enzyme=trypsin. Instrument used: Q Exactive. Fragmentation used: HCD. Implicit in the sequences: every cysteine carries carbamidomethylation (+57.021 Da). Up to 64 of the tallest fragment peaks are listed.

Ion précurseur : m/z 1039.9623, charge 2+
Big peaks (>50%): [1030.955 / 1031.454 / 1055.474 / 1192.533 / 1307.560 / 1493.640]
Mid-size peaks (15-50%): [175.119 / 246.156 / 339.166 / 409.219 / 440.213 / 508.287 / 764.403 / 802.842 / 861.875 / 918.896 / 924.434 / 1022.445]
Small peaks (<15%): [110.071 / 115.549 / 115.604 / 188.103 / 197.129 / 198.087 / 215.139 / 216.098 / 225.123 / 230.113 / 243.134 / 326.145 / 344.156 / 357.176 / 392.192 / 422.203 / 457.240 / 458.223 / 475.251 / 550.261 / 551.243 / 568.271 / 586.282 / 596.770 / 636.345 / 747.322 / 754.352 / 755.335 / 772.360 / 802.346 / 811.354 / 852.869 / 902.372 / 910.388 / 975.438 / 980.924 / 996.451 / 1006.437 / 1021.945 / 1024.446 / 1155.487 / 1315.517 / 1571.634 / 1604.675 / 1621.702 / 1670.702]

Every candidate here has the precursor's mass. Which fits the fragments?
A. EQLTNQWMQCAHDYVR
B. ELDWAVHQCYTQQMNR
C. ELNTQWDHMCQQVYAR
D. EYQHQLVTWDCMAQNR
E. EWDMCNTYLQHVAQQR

C.

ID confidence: near certain, 99%
Identified fragments: 175.119 = y1; 246.156 = y2; 409.219 = y3; 508.287 = y4; 636.345 = y5; 764.403 = y6; 924.434 = y7; 1055.474 = y8; 1192.533 = y9; 596.770 = y9^2; 1307.560 = y10; 1493.640 = y11; 747.322 = y11^2; 1621.702 = y12; 811.354 = y12^2; 861.875 = y13^2; 918.896 = y14^2; 975.438 = y15^2; 243.134 = b2; 357.176 = b3; 458.223 = b4; 586.282 = b5; 772.360 = b6; 1024.446 = b8; 1155.487 = b9; 1315.517 = b10; 1571.634 = b12; 1670.702 = b13; 392.192 = y3-NH3; 1604.675 = y12-NH3; 802.346 = y12-H2O^2; 802.842 = y12-NH3^2; 852.869 = y13-H2O^2; 910.388 = y14-NH3^2; 225.123 = b2-H2O; 339.166 = b3-H2O; 440.213 = b4-H2O; 568.271 = b5-H2O; 754.352 = b6-H2O; 755.335 = b6-NH3; 1006.437 = b8-H2O; 215.139 = a2; 996.451 = a8; 1030.955 = precursor-H2O^2; 1031.454 = precursor-NH3^2; 188.103 = internal NT-CO; 198.087 = internal NT-H2O; 216.098 = internal NT; 230.113 = internal TQ; 326.145 = internal NTQ-H2O; 344.156 = internal NTQ; 457.240 = internal LNTQ; 110.071 = Imm-H